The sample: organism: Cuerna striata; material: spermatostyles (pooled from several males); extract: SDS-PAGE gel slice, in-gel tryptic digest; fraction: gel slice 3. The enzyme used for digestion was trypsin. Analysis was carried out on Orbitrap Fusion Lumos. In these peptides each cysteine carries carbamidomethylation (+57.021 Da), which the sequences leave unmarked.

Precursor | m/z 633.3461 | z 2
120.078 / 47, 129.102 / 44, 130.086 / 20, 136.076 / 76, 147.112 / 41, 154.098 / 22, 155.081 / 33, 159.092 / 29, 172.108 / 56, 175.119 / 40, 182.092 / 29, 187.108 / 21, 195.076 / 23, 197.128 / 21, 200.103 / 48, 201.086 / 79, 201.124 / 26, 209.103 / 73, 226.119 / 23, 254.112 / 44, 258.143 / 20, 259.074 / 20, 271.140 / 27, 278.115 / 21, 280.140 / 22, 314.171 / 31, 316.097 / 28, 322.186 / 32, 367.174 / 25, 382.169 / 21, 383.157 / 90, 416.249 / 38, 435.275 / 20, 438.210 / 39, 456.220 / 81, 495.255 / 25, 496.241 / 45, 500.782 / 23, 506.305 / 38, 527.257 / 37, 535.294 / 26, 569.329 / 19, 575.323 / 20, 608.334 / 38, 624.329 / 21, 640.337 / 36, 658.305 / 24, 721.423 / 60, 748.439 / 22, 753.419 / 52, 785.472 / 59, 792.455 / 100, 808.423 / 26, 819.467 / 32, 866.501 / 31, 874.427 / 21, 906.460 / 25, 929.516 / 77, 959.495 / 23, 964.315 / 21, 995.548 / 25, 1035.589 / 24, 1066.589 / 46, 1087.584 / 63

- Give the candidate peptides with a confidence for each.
  QAAELLLAHASAA
Certainty: high, 99%

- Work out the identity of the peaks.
  a2 172.11, b2-H2O 182.09, b2 200.10, internal-AE 201.09, internal-AH 209.10, b3-NH3 254.11, b3 271.14, internal-AHA 280.14, internal-AEL 314.17, internal-LAH 322.19, internal-AHAS 367.17, b4-H2O 382.17, b4-NH3 383.16, y5-H2O 438.21, y5 456.22, b5-H2O 495.26, b5-NH3 496.24, b10-H2O 2+ 500.78, y6 527.26, b6-H2O 608.33, y7 640.34, b7-H2O 721.42, y8 753.42, b8-H2O 792.46, y9 866.50, b9-H2O 929.52, y10 995.55, y11 1066.59, b11-H2O 1087.58

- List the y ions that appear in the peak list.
  y5, y6, y7, y8, y9, y10 and y11.

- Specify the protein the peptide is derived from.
  MICOS complex subunit MIC60 (g.31309, A0A1B6GI26, Cuerna arida), residues 94 to 106.

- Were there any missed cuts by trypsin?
  It has none.